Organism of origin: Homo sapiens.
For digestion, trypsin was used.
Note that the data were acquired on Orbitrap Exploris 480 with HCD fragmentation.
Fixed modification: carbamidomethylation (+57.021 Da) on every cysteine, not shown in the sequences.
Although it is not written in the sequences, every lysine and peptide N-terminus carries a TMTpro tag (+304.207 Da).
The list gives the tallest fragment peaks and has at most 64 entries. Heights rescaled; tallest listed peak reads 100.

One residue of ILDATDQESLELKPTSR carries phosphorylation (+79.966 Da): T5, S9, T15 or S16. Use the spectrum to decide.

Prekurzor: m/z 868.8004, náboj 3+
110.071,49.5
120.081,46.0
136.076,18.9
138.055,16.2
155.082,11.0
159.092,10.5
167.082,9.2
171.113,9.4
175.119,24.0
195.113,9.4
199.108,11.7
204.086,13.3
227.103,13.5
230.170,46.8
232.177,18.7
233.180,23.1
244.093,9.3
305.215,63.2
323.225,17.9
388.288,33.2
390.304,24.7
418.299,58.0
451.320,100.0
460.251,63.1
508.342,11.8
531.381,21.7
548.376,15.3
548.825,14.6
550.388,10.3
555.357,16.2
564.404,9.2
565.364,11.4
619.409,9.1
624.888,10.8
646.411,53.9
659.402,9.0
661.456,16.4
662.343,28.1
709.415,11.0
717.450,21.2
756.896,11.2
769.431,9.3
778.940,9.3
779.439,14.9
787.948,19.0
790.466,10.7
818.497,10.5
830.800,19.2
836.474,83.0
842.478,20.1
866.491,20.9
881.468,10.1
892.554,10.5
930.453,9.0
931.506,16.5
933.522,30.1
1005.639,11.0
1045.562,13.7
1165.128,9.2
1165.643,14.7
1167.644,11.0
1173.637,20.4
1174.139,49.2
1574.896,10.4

The peptide is ILDATDQES(ph)LELKPTSR, with the modification on S9. b5 at 818.497 and b6 at 933.522 can be explained by S9 but not by T5. The signal assigned to y4 at 460.251, y5 at 892.554 and y6 at 1005.639 is compatible with S9 and not with T15. The observation of y4 at 460.251, y5 at 892.554 and y6 at 1005.639 is consistent with S9 and inconsistent with S16.

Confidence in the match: 0.99
Interpreted peaks:
* 175.119 = y1
* 460.251 = y4
* 892.554 = y5
* 1005.639 = y6
* 418.299 = b1
* 531.381 = b2
* 646.411 = b3
* 717.450 = b4
* 818.497 = b5
* 933.522 = b6
* 390.304 = a1
* 305.215 = tag ion